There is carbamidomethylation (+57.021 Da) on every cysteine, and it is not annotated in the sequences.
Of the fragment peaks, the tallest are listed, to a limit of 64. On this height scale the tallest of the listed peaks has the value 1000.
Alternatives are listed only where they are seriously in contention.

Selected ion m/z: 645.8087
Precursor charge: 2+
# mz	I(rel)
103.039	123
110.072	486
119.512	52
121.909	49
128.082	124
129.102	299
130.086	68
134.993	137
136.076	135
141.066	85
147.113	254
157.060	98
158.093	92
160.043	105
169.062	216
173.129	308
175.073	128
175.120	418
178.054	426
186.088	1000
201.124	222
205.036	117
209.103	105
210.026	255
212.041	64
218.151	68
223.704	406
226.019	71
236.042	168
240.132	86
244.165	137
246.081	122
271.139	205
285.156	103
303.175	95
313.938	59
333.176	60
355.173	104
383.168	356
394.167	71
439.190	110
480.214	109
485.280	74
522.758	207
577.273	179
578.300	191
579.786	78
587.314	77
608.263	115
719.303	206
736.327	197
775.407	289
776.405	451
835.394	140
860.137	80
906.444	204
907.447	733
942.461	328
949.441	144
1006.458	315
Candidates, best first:
  ANVGNVQQM[Oxidation]DAK (near certain)
Modified residues: oxidation on M9 | Molecular formula: C51H87N17O20S | Calculated mass: 1289.6034 Da | Precursor mass error: -0.4 ppm | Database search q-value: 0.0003 | Source protein: Protein PAL1 (PAL1, Q05518) | Protein positions: 329-340 | Species: Saccharomyces cerevisiae
Assigned peaks:
129.102 → y(1)-H2O
130.086 → y(1)-NH3
147.113 → y(1)
158.093 → a(2)
169.062 → b(2)-NH3
186.088 → b(2)
201.124 → y(2)-NH3
218.151 → y(2)
271.139 → internal NVG
285.156 → b(3)
333.176 → y(3)
439.190 → b(5)-NH3
480.214 → y(4)
608.263 → y(5)
719.303 → y(6)-NH3
736.327 → y(6)
835.394 → y(7)
942.461 → y(9)-CH4SO
949.441 → y(8)
1006.458 → y(9)

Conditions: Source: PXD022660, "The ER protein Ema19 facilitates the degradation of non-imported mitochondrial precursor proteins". Organisms in this study: Chlamydomonas reinhardtii and Saccharomyces cerevisiae. Conditions of this sample: material: cell lysate; medium: full medium with 2% glucose; extract: GFP-Trap co-immunoprecipitation, on-bead tryptic digest. Proteins were digested with trypsin. The measurements were made on Q Exactive HF. Fragment m/z values are singly charged equivalents where a charge could be assigned, and as recorded otherwise.